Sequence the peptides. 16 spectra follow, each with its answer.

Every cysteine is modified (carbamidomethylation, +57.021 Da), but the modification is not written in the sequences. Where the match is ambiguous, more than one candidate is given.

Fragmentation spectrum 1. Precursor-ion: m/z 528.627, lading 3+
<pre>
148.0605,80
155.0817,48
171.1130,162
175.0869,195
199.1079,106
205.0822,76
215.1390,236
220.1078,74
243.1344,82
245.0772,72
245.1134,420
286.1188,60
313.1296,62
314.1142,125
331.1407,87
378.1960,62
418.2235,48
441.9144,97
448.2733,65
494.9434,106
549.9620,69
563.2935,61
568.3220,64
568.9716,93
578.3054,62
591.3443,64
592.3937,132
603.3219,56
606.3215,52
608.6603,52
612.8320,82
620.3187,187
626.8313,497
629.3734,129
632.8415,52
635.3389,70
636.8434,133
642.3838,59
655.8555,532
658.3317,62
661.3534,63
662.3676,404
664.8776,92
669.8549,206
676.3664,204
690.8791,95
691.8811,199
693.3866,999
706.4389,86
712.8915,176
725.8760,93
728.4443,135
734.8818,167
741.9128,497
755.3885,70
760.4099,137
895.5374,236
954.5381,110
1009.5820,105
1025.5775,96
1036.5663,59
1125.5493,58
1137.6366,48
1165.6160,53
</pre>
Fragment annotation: 629.3734 -> y6; 728.4443 -> y7 +V; 954.5381 -> y9 +PE; 1025.5775 -> y10 +A; 591.3443 -> y11++ +R; 664.8776 -> y12++ +F; 693.3866 -> y13++ +G; 741.9128 -> y14++ +P; 494.9434 -> y14+++; 199.1079 -> b2 +TP; 1165.6160 -> b11-NH3; 171.1130 -> a2
Possible identities:
- TPGFRAPEVARGNVI: 0.99
Molecular formula: C70H114N22O20
Protein's organism: Mus musculus

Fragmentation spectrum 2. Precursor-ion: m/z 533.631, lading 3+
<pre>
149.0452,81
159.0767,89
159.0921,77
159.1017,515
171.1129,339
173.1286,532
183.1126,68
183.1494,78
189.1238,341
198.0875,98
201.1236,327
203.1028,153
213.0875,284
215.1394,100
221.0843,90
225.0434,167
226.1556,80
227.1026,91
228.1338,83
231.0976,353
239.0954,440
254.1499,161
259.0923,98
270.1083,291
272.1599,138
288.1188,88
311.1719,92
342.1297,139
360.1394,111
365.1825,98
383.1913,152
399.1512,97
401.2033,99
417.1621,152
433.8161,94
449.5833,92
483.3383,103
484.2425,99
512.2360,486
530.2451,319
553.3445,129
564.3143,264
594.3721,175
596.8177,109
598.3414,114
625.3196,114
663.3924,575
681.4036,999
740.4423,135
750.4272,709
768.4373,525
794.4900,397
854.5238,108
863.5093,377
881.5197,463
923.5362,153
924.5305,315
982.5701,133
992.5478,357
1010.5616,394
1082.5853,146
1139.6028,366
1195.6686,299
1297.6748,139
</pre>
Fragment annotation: 189.1238 -> y2 +LG; 171.1129 -> b2 +LG; 272.1599 -> b3 +T; 401.2033 -> b4 +E; 530.2451 -> b5 +E; 1082.5853 -> b10; 1195.6686 -> b11 +L; 598.3414 -> b11++; 254.1499 -> b3-H2O; 383.1913 -> b4-H2O; 512.2360 -> b5-H2O; 625.3196 -> b6-H2O
Possible identities:
- LGTEEISPRVLQSLG: 0.99
Molecular formula: C69H119N19O24
Protein's organism: Mus musculus

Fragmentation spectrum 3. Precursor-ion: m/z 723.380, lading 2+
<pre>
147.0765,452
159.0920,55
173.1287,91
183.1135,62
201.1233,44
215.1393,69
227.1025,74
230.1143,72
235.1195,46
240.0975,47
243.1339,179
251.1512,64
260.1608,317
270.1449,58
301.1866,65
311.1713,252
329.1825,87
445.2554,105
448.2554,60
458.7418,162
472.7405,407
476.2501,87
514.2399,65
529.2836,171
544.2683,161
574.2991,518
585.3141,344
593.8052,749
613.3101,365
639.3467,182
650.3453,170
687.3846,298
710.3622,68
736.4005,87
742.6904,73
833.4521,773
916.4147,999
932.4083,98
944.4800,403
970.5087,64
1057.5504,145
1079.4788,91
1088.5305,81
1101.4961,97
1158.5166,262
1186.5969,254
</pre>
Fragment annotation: 147.0765 -> y1 +Q; 260.1608 -> y2 +I; 639.3467 -> y5 +HIE; 736.4005 -> y6 +P; 833.4521 -> y7 +P; 970.5087 -> y8 +H; 201.1233 -> b2 +VT; 329.1825 -> b3 +Q; 476.2501 -> b4 +F; 613.3101 -> b5 +H; 710.3622 -> b6 +P; 944.4800 -> b8 +PH; 472.7405 -> b8++; 1057.5504 -> b9 +I; 529.2836 -> b9++; 1186.5969 -> b10 +E; 593.8052 -> b10++; 650.3453 -> b11++ +I; 243.1339 -> y2-NH3; 183.1135 -> b2-H2O; 311.1713 -> b3-H2O; 173.1287 -> a2; 301.1866 -> a3; 448.2554 -> a4; 585.3141 -> a5; 230.1143 -> internal TQ; 235.1195 -> internal HP; 251.1512 -> internal HI; 445.2554 -> internal PPHI; 514.2399 -> internal TQFH; 574.2991 -> internal PPHIE; 687.3846 -> internal PPHIEI
Possible identities:
- VTQFHPPHIEIQ: 0.99
Molecular formula: C67H100N18O18
Protein's organism: Mus musculus

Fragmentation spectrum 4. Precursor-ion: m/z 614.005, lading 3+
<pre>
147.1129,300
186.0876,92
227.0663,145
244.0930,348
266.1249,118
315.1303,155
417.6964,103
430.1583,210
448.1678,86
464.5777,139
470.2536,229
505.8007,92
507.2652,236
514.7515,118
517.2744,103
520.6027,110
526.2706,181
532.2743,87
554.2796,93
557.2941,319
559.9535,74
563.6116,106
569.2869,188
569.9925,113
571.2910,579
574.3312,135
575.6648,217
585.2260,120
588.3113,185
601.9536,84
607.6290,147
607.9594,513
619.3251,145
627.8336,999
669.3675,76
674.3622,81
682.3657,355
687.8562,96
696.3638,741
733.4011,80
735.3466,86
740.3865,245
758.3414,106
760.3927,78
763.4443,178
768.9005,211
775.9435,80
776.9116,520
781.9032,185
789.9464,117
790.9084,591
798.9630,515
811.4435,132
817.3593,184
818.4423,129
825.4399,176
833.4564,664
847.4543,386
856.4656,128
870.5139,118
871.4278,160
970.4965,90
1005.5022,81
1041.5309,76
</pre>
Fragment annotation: 147.1129 -> y1 +K; 870.5139 -> y8; 763.4443 -> y14++; 798.9630 -> y15++ +A; 575.6648 -> y16+++ +Q; 244.0930 -> b2 +DQ; 315.1303 -> b3 +A; 758.3414 -> b7; 871.4278 -> b8 +L; 970.4965 -> b9 +V; 1041.5309 -> b10 +A; 740.3865 -> b14++; 790.9084 -> b15++ +T; 847.4543 -> b16++ +L; 227.0663 -> b2-NH3; 674.3622 -> b13-H2O++; 781.9032 -> b15-H2O++
Possible identities:
- DQAGTRELVAPRANTLK: 0.99
Molecular formula: C77H134N26O26
Protein's organism: Mus musculus

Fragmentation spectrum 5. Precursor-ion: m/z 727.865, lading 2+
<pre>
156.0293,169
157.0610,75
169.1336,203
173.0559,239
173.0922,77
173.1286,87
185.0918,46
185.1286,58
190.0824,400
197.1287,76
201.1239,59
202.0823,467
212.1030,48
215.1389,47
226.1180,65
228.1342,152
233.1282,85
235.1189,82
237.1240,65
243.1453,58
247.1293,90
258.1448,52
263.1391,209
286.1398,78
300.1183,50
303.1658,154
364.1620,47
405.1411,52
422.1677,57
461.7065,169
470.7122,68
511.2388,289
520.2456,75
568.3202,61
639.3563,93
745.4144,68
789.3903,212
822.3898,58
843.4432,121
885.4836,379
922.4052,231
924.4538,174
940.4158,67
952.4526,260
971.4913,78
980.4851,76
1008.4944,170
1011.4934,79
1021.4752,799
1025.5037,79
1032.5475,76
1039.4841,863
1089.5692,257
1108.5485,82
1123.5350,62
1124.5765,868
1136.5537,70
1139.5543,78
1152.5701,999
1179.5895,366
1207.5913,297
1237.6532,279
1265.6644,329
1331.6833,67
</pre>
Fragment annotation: 190.0824 -> y2 +NG; 303.1658 -> y3 +I; 197.1287 -> b2 +VP; 789.3903 -> b7; 952.4526 -> b8 +Y; 1039.4841 -> b9 +S; 520.2456 -> b9++; 1152.5701 -> b10 +I; 1265.6644 -> b11 +I; 173.0559 -> y2-NH3; 286.1398 -> y3-NH3; 1021.4752 -> b9-H2O; 511.2388 -> b9-H2O++; 169.1336 -> a2; 924.4538 -> a8; 1011.4934 -> a9; 1124.5765 -> a10; 1237.6532 -> a11; 173.1286 -> internal SI-CO; 185.0918 -> internal PS; 201.1239 -> internal SI; 228.1342 -> internal IN
Possible identities:
- VPSRDYAYSIING: 0.99
Molecular formula: C65H99N17O21
Protein's organism: Mus musculus

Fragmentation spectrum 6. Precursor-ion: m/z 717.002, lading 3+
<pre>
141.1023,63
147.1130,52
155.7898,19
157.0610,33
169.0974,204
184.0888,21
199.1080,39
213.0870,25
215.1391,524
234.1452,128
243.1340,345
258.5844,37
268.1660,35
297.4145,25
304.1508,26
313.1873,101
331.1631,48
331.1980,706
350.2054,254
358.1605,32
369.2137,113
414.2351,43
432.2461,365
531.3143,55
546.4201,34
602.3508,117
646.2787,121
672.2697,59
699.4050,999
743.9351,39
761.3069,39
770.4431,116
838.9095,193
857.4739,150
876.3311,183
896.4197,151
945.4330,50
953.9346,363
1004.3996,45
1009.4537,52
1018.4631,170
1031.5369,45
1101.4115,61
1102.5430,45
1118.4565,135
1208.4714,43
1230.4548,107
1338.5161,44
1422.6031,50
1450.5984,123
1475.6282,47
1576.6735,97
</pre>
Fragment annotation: 147.1130 -> y1 +K; 234.1452 -> y2 +S; 331.1980 -> y3 +P; 432.2461 -> y4 +T; 531.3143 -> y5 +V; 602.3508 -> y6 +A; 699.4050 -> y7 +P; 350.2054 -> y7++; 770.4431 -> y8 +A; 857.4739 -> y9 +S; 1031.5369 -> y11 +SS; 838.9095 -> y17++; 896.4197 -> y18++ +D; 953.9346 -> y19++ +D; 1018.4631 -> y20++ +E; 243.1340 -> b2 +IE; 358.1605 -> b3 +D; 1118.4565 -> b10; 1450.5984 -> b14; 313.1873 -> y3-H2O; 414.2351 -> y4-H2O; 1009.4537 -> y20-H2O++; 215.1391 -> a2; 1422.6031 -> a14; 141.1023 -> internal AP-CO; 169.0974 -> internal AP; 199.1080 -> internal TP; 268.1660 -> internal PAV; 369.2137 -> internal PAVT
Possible identities:
- IEDDSGRETDSSSAPAVTPSK: 0.99
Molecular formula: C86H141N25O39
Protein's organism: Mus musculus

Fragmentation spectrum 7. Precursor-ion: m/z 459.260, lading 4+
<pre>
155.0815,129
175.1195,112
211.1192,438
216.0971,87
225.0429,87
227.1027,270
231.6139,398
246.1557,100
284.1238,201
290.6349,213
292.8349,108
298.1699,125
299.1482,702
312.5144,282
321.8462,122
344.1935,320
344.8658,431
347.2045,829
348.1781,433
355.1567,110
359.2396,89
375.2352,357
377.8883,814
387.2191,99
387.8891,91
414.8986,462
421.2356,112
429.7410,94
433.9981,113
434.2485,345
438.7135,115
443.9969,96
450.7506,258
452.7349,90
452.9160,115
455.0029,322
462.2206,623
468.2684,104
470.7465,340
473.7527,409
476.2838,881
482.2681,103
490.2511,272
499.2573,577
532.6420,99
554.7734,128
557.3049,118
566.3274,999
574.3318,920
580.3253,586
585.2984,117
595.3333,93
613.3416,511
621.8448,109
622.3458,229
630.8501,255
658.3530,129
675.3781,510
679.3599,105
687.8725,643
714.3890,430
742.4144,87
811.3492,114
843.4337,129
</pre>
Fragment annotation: 347.2045 -> y3 +ART; 574.3318 -> y5 +NI; 675.3781 -> y6 +T; 566.3274 -> y15+++; 292.8349 -> b7+++; 482.2681 -> b8++ +S; 321.8462 -> b8+++; 580.3253 -> b10++ +PV; 387.2191 -> b10+++; 630.8501 -> b11++ +T; 687.8725 -> b12++ +N; 557.3049 -> y5-NH3; 658.3530 -> y6-NH3; 348.1781 -> b3-NH3; 429.7410 -> b7-H2O++; 473.7527 -> b8-NH3++; 621.8448 -> b11-H2O++; 679.3599 -> b12-NH3++; 455.0029 -> precursor-NH3++++
Possible identities:
- HARQQVRSPVTNIART: 0.90
Molecular formula: C76H132N30O23
Protein's organism: Mus musculus

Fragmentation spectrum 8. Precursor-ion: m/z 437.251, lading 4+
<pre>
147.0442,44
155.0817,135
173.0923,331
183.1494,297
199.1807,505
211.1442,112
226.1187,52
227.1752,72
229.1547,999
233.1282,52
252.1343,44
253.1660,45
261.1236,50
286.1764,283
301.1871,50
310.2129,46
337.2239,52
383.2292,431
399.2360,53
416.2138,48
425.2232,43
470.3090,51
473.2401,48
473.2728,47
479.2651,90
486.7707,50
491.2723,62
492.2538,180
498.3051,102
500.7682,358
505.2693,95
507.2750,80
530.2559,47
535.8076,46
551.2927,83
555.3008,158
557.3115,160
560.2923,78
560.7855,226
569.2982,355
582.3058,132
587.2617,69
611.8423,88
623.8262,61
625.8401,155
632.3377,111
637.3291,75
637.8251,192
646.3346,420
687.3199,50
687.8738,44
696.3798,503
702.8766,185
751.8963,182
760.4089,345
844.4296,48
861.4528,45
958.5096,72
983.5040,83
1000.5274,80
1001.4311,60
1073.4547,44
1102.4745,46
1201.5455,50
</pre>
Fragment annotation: 229.1547 -> y2 +PL; 286.1764 -> y3 +G; 383.2292 -> y4 +P; 696.3798 -> y14++; 760.4089 -> y15++ +Q; 507.2750 -> y15+++; 227.1752 -> b2 +II; 535.8076 -> b11++; 211.1442 -> y2-H2O; 751.8963 -> y15-NH3++; 337.2239 -> b3-H2O; 199.1807 -> a2; 252.1343 -> internal PGP
Possible identities:
- IIQGLRSGGTSRHPGPL: 0.90
Molecular formula: C75H128N26O22

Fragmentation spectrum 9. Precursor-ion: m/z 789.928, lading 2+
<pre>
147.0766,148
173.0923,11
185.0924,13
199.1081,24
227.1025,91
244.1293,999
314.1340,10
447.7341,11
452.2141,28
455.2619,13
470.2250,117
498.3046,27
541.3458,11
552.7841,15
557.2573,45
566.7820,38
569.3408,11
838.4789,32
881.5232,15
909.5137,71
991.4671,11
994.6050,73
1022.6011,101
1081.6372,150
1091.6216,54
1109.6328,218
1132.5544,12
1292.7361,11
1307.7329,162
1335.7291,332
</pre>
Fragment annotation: 147.0766 -> y1 +Q; 244.1293 -> y2 +P; 470.2250 -> y4 +PE; 557.2573 -> y5 +S; 498.3046 -> b4; 569.3408 -> b5 +A; 838.4789 -> b8 +PTA; 909.5137 -> b9 +A; 455.2619 -> b9++; 1022.6011 -> b10 +L; 1109.6328 -> b11 +S; 1335.7291 -> b13 +PE; 227.1025 -> y2-NH3; 452.2141 -> y4-H2O; 1091.6216 -> b11-H2O; 541.3458 -> a5; 881.5232 -> a9; 994.6050 -> a10; 1081.6372 -> a11; 1307.7329 -> a13; 173.0923 -> internal TA; 185.0924 -> internal SP; 199.1081 -> internal PT; 314.1340 -> internal SPE
Possible identities:
- ELVRAPTAALSPEPQ: 0.99
Molecular formula: C69H115N19O23

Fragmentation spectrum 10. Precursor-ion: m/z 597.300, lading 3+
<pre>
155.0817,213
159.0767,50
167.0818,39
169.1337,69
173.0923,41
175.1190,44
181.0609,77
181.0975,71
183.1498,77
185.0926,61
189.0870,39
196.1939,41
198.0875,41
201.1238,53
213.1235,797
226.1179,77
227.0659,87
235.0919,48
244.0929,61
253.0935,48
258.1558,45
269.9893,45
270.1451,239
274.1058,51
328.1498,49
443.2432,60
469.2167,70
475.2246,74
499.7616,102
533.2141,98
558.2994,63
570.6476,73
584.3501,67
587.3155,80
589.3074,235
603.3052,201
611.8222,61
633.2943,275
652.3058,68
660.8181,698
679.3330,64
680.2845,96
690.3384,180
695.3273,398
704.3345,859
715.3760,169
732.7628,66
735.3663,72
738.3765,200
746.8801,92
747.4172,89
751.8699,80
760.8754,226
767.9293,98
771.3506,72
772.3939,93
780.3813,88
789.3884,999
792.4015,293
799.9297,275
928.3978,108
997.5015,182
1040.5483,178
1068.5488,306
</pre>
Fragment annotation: 213.1235 -> y2 +PP; 270.1451 -> y3 +G; 258.1558 -> b2 +RT; 587.3155 -> b5 +LES; 715.3760 -> b6 +Q; 772.3939 -> b7 +G; 997.5015 -> b9 +PQ; 1068.5488 -> b10 +A; 603.3052 -> b11++ +H; 660.8181 -> b12++ +D; 704.3345 -> b13++ +S; 760.8754 -> b14++ +L; 789.3884 -> b15++ +G; 652.3058 -> b12-NH3++; 695.3273 -> b13-H2O++; 751.8699 -> b14-H2O++; 780.3813 -> b15-H2O++; 1040.5483 -> a10; 155.0817 -> internal GP; 201.1238 -> internal SL; 226.1179 -> internal PQ; 253.0935 -> internal HD
Possible identities:
- RTLESQGPQAHDSLGPP: 0.99
Molecular formula: C75H120N24O27
Protein's organism: Mus musculus

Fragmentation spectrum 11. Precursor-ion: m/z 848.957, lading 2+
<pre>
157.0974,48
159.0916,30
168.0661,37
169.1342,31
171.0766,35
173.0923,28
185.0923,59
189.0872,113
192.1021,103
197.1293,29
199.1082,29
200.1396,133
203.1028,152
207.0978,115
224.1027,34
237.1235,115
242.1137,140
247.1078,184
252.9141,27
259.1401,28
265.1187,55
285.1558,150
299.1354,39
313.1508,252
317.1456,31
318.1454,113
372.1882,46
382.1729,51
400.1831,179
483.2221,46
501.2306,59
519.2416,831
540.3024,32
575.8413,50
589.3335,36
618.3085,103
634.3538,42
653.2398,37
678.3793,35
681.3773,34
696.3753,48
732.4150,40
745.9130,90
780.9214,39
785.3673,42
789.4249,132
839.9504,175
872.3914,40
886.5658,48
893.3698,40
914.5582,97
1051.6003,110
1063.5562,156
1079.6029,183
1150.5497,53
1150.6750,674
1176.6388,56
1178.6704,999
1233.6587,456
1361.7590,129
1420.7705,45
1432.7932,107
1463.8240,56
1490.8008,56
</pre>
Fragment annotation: 207.0978 -> y2 +ST; 519.2416 -> y6; 618.3085 -> y7 +V; 1063.5562 -> y11; 1176.6388 -> y12 +L; 1233.6587 -> y13 +G; 1361.7590 -> y14 +K; 681.3773 -> y14++; 1432.7932 -> y15 +A; 265.1187 -> b2 +YT; 634.3538 -> b6; 1079.6029 -> b10; 540.3024 -> b10++; 1178.6704 -> b11 +V; 1490.8008 -> b15; 745.9130 -> b15++; 789.4249 -> b16++ +S; 189.0872 -> y2-H2O; 317.1456 -> y4-H2O; 501.2306 -> y6-H2O; 247.1078 -> b2-H2O; 318.1454 -> b3-H2O; 780.9214 -> b16-NH3++; 237.1235 -> a2; 1051.6003 -> a10; 1150.6750 -> a11; 839.9504 -> precursor-H2O++; 157.0974 -> internal PS-CO; 169.1342 -> internal VP-CO; 173.0923 -> internal TA; 185.0923 -> internal PS; 197.1293 -> internal VP; 200.1396 -> internal AK; 224.1027 -> internal PSG-H2O; 242.1137 -> internal PSG; 313.1508 -> internal PSGA; 400.1831 -> internal PSGAS
Possible identities:
- YTAKGLFRAAVPSGAST: 0.99
Molecular formula: C76H121N21O23

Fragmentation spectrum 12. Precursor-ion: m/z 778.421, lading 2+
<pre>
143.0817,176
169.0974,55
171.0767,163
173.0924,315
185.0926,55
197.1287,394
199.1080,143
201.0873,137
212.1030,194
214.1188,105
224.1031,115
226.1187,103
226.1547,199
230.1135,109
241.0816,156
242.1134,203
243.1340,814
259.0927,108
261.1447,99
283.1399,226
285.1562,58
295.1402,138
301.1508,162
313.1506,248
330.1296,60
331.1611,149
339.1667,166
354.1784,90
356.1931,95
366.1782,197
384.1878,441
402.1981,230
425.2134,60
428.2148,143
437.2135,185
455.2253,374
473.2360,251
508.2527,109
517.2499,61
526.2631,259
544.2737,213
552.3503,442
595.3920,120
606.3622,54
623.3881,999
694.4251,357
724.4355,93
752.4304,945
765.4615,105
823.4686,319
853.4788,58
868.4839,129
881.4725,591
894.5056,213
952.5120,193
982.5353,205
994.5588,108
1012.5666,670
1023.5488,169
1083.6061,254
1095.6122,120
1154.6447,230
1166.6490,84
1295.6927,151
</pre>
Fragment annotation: 261.1447 -> y2 +EI; 1012.5666 -> y9; 1083.6061 -> y10 +A; 1154.6447 -> y11 +A; 143.0817 -> b2 +AA; 331.1611 -> b4 +TS; 402.1981 -> b5 +A; 473.2360 -> b6 +A; 544.2737 -> b7 +A; 868.4839 -> b10 +PKV; 982.5353 -> b11 +N; 1095.6122 -> b12 +L; 1166.6490 -> b13 +A; 1295.6927 -> b14 +E; 243.1340 -> y2-H2O; 994.5588 -> y9-H2O; 226.1187 -> b3-H2O; 313.1506 -> b4-H2O; 384.1878 -> b5-H2O; 455.2253 -> b6-H2O; 526.2631 -> b7-H2O; 212.1030 -> internal SAA-H2O; 214.1188 -> internal AAA; 230.1135 -> internal SAA; 301.1508 -> internal SAAA; 330.1296 -> internal AEE; 428.2148 -> internal NLAE; 552.3503 -> internal PKVNL; 623.3881 -> internal PKVNLA
Possible identities:
- AATSAAAPKVNLAEEI: 0.99
Molecular formula: C67H114N18O24
Protein's organism: Francisella tularensis

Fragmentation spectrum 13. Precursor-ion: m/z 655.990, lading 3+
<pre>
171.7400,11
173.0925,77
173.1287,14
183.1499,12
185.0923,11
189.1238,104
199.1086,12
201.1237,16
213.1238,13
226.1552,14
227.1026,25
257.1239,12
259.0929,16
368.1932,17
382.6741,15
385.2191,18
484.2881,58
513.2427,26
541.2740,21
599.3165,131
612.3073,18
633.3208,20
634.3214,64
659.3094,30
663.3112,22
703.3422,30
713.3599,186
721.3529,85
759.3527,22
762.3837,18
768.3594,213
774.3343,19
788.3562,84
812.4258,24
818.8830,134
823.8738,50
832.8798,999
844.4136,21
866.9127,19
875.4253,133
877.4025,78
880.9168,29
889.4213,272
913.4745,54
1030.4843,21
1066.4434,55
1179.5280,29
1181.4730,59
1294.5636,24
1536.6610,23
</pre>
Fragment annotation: 189.1238 -> y2 +VA; 385.2191 -> b4; 484.2881 -> b5 +V; 599.3165 -> b6 +D; 762.3837 -> b7 +Y; 877.4025 -> b8 +D; 768.3594 -> b14++; 832.8798 -> b15++ +E; 889.4213 -> b16++ +I; 368.1932 -> b4-NH3; 759.3527 -> b14-H2O++; 823.8738 -> b15-H2O++; 880.9168 -> b16-NH3++; 257.1239 -> internal GQA; 259.0929 -> internal EE
Possible identities:
- KGQAVDYDGSRTQEEIVA: 0.90
Molecular formula: C82H132N24O32
Protein's organism: Mus musculus

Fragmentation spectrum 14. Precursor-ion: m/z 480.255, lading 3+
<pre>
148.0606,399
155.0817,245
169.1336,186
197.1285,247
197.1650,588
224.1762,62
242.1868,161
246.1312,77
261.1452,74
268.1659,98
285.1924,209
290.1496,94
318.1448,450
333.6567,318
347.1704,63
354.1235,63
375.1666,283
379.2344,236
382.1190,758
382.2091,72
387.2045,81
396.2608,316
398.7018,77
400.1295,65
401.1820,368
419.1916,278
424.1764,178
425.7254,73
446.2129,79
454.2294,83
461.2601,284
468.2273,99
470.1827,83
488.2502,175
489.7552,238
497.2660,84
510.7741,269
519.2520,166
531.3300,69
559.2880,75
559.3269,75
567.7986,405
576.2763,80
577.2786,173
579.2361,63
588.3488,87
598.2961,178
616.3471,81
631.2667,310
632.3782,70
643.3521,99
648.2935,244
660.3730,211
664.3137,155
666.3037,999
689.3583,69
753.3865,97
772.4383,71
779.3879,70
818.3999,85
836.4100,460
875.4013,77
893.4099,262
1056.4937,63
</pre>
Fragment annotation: 148.0606 -> y1 +E; 424.1764 -> y3 +FE; 666.3037 -> y5 +EL; 779.3879 -> y6 +I; 893.4099 -> y7 +N; 660.3730 -> b6; 519.2520 -> y4-H2O; 648.2935 -> y5-H2O; 875.4013 -> y7-H2O; 155.0817 -> b2-H2O; 643.3521 -> b6-NH3; 632.3782 -> a6
Possible identities:
- TAFLLNIELFEE: 0.90
Molecular formula: C68H103N13O21
Protein's organism: Mus musculus

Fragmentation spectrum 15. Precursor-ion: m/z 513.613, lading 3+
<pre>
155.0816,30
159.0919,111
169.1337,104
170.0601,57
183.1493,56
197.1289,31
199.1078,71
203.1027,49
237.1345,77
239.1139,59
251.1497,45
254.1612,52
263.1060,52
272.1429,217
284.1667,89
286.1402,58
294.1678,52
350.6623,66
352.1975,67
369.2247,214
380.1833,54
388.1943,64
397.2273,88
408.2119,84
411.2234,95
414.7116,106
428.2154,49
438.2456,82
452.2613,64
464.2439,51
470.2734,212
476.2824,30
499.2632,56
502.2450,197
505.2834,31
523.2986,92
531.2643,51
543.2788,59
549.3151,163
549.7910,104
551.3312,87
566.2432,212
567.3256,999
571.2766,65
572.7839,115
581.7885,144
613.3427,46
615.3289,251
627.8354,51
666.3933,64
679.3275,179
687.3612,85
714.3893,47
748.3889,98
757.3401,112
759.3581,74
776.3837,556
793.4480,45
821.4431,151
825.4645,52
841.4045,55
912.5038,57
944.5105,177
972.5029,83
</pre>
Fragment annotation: 369.2247 -> y3 +PRP; 470.2734 -> y4 +T; 567.3256 -> y5 +P; 284.1667 -> y5++; 666.3933 -> y6 +V; 776.3837 -> b6; 972.5029 -> b8 +PV; 254.1612 -> y2-H2O; 352.1975 -> y3-NH3; 452.2613 -> y4-H2O; 549.3151 -> y5-H2O; 759.3581 -> b6-NH3; 380.1833 -> b6-NH3++; 428.2154 -> b7-H2O++; 748.3889 -> a6; 944.5105 -> a8; 159.0919 -> imm. W
Possible identities:
- WVRYNGPVPTPRP: 0.90
Molecular formula: C72H107N21O17
Protein's organism: Mus musculus

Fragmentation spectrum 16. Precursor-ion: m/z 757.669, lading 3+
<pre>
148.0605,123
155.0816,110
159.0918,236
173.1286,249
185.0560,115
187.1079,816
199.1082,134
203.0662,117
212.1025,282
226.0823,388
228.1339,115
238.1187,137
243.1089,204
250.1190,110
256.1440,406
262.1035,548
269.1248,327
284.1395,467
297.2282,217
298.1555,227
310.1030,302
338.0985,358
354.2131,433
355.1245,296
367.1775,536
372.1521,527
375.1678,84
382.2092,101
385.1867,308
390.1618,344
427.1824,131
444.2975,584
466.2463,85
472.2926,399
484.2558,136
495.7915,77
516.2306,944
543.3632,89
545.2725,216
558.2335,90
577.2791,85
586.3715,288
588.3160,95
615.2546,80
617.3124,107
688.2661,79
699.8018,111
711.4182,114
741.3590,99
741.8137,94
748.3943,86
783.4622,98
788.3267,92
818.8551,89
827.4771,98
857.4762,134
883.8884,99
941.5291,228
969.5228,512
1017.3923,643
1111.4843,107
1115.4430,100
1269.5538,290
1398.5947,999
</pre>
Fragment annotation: 148.0605 -> y1 +E; 262.1035 -> y2 +N; 390.1618 -> y3 +Q; 155.0816 -> b2 +GP; 269.1248 -> b3 +N; 382.2092 -> b4 +I; 1111.4843 -> b11; 1269.5538 -> b13 +SA; 1398.5947 -> b14 +E; 699.8018 -> b14++; 372.1521 -> y3-H2O; 354.2131 -> a4; 228.1339 -> internal IGG; 367.1775 -> internal PWT-H2O; 385.1867 -> internal PWT; 484.2558 -> internal PWTV; 159.0918 -> imm. W
Possible identities:
- GPNIGGDTHFDSAEPWTVQNE: 0.90
Molecular formula: C98H139N27O36
Protein's organism: Mus musculus

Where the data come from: These peptides were analyzed without prior protease digestion. Which instrument? Q Exactive.